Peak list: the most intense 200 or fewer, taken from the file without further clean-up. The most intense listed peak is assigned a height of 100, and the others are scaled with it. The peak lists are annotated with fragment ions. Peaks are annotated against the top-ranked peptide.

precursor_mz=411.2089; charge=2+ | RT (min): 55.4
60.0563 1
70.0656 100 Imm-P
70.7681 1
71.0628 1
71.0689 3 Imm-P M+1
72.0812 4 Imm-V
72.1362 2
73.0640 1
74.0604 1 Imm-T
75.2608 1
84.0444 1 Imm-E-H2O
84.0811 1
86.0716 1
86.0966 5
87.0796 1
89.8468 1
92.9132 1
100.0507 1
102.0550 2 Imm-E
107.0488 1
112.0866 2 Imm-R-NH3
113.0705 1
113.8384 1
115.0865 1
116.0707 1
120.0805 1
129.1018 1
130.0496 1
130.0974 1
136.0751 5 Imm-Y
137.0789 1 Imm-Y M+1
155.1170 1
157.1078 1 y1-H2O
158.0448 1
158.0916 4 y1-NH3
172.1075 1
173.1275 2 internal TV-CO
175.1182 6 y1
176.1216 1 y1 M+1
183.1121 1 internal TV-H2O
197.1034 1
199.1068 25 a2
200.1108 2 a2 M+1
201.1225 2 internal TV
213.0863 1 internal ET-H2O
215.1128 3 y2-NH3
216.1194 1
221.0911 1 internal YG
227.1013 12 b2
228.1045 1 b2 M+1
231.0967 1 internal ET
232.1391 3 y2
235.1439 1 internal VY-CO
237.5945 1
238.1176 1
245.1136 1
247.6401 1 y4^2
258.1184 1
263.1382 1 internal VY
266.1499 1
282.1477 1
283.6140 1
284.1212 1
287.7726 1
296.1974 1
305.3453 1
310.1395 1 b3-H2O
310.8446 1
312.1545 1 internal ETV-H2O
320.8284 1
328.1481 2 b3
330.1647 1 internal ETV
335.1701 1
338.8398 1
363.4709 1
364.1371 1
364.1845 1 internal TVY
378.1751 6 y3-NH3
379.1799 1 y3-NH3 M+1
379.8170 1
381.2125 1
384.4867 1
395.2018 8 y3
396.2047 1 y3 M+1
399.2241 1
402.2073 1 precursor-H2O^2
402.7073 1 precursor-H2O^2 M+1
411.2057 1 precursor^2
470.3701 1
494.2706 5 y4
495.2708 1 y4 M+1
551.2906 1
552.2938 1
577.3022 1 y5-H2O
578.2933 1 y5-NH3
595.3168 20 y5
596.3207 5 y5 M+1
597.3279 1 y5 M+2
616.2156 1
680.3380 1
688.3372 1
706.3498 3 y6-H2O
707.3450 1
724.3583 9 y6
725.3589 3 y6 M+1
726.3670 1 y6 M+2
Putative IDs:
- PETVYGR | 99%
PTMs: none
Formula: C36H56N10O12
Precursor mass error: -5.7 ppm
Matched intensity: 89%
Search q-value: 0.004
From protein: Uncharacterized protein (NITMOv2_1768, A0A0K2GB67)
Protein positions: 66-72
Precursor neutral mass: 820.403 Da
Cleavage: one end was not made by the enzyme
Residues whose order the peaks leave open: none

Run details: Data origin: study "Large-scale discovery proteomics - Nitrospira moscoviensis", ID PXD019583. This sample is of Nitrospira moscoviensis origin. Sample conditions: run type: fraction series; strain: M-1; genome: NZ_CP011801.1; material: cells; medium: NOB mineral salts medium with nitrite; setting: membrane bioreactor, steady state; extract: soluble protein fraction, high pH reversed-phase fractionated; fraction: high pH fraction 4. Enzyme: trypsin. Data were collected on Q Exactive.